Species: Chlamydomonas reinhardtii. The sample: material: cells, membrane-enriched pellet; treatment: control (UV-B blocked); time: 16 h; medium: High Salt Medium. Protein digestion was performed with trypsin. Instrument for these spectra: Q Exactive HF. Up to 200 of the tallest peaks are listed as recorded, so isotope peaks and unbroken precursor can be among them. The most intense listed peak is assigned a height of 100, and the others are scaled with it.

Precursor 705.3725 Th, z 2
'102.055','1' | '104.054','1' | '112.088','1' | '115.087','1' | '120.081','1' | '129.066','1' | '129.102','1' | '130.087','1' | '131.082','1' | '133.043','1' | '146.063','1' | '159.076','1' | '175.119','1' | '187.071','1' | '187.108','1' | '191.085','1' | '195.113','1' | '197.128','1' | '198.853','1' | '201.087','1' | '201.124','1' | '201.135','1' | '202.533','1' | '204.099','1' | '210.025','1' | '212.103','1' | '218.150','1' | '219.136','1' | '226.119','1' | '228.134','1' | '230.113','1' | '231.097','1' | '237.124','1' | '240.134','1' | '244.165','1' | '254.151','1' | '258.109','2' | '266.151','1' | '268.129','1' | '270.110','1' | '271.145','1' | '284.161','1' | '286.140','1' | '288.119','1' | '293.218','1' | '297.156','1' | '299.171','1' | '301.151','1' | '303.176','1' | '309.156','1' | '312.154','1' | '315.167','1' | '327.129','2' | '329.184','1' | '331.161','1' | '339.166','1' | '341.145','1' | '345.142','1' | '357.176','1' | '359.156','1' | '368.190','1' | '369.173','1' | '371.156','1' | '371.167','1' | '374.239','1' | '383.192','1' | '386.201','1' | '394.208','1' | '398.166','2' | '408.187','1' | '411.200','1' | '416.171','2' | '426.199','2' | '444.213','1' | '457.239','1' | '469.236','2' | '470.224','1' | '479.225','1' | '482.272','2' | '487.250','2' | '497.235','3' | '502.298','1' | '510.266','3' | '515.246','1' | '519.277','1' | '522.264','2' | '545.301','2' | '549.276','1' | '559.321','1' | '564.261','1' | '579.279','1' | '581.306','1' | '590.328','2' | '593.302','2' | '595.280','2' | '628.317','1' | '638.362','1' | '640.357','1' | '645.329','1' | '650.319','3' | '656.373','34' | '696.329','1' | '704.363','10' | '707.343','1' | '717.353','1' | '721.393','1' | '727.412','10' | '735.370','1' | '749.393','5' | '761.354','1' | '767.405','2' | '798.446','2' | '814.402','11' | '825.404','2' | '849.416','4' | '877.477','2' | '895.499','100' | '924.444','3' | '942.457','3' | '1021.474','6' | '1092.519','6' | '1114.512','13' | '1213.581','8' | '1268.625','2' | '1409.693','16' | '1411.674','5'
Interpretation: ASAEGVPAAPGGAAGVK
Posterior probability: 99%
Theoretical neutral mass: 1408.7310 Da | Mass error: -0.4 ppm | Intensity explained: 53% | Protein: Uncharacterized protein (CHLRE_09g392430v5, A0A2K3DEA0) | Taxon: Chlamydomonas reinhardtii
Identified fragments:
ion	m/z
immonium E	102.055
int GA	129.066
y1-H2O	129.102
y1-NH3	130.087
a2	131.082
b2	159.076
int EG	187.071
int VP	197.128
int AE	201.087
b3-H2O	212.103
int APG	226.119
int AGV	228.134
b3	230.113
int PAA	240.134
int GVP	254.151
int AEG	258.109
int EGV-H2O	268.129
int SAE-H2O	270.110
int EGV	286.140
int SAE	288.119
int AAPG	297.156
int AAGV	299.171
a4	331.161
b4-H2O	341.145
int SAEG	345.142
int AEGV	357.176
b4	359.156
y4	374.239
int EGVP	383.192
int PAAPG	394.208
b5-H2O	398.166
int PGGAAG	411.200
a6	487.250
b6-H2O	497.235
y6	502.298
b6	515.246
y7	559.321
y8	656.373
y9	727.412
y10	798.446
y11	895.499